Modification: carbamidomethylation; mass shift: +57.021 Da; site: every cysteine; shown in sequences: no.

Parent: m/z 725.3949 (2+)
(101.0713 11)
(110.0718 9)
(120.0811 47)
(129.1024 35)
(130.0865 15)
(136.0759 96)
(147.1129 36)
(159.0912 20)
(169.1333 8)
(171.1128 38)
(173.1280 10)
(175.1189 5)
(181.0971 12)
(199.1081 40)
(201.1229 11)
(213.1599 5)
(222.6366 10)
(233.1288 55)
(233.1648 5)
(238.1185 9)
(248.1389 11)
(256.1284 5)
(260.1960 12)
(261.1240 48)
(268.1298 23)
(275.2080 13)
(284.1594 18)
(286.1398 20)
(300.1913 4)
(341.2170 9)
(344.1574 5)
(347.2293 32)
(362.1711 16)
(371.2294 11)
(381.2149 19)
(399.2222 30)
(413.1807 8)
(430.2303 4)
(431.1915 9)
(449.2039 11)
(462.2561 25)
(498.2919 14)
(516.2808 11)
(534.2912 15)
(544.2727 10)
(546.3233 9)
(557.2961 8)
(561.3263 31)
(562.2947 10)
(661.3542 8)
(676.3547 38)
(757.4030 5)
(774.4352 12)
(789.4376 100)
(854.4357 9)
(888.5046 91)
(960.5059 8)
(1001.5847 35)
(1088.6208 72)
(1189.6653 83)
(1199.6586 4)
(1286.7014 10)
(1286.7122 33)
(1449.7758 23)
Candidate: YPTSLVLDVDSLK
Conf.: 99%
Other candidates: none found
Modifications: none; Theoretical neutral mass: 1448.7763 Da; Precursor mass error: -0.7 ppm; Bonds covered: 12 of 12; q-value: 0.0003; Protein's organism: Verticillium dahliae; Termini: one end was not made by the enzyme
What each peak is:
(101.0713 11) (?)
(110.0718 9) (?)
(120.0811 47) (?)
(129.1024 35) (y_1-H2O)
(130.0865 15) (y_1-NH3)
(136.0759 96) (immonium Y)
(147.1129 36) (y_1)
(159.0912 20) (?)
(169.1333 8) (?)
(171.1128 38) (int PT-CO)
(173.1280 10) (int SL-CO)
(175.1189 5) (?)
(181.0971 12) (int PT-H2O)
(199.1081 40) (int PT)
(201.1229 11) (int SL)
(213.1599 5) (int LV)
(222.6366 10) (?)
(233.1288 55) (a_2)
(233.1648 5) (?)
(238.1185 9) (?)
(248.1389 11) (?)
(256.1284 5) (?)
(260.1960 12) (y_2)
(261.1240 48) (b_2)
(268.1298 23) (int PTS-H2O)
(275.2080 13) (?)
(284.1594 18) (?)
(286.1398 20) (int PTS)
(300.1913 4) (int SLV)
(341.2170 9) (?)
(344.1574 5) (b_3-H2O)
(347.2293 32) (y_3)
(362.1711 16) (b_3)
(371.2294 11) (?)
(381.2149 19) (?)
(399.2222 30) (int PTSL)
(413.1807 8) (?)
(430.2303 4) (?)
(431.1915 9) (b_4-H2O)
(449.2039 11) (b_4)
(462.2561 25) (y_4)
(498.2919 14) (int PTSLV)
(516.2808 11) (?)
(534.2912 15) (a_5)
(544.2727 10) (b_5-H2O)
(546.3233 9) (?)
(557.2961 8) (?)
(561.3263 31) (y_5)
(562.2947 10) (b_5)
(661.3542 8) (b_6)
(676.3547 38) (y_6)
(757.4030 5) (?)
(774.4352 12) (b_7)
(789.4376 100) (y_7)
(854.4357 9) (?)
(888.5046 91) (y_8)
(960.5059 8) (?)
(1001.5847 35) (y_9)
(1088.6208 72) (y_10)
(1189.6653 83) (y_11)
(1199.6586 4) (?)
(1286.7014 10) (?)
(1286.7122 33) (y_12)
(1449.7758 23) (prec)

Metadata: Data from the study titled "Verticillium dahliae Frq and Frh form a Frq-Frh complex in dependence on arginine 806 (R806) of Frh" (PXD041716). The sample under study is from Verticillium dahliae JR2. Sample conditions: strain: JR2; material: mycelium; medium: simulated xylem medium; time: 2 days; extract: GFP pull-down eluate. Proteolysis was carried out with trypsin. Measured on Q Exactive HF. Fragments with a clear isotope pattern were recalculated as singly charged ions.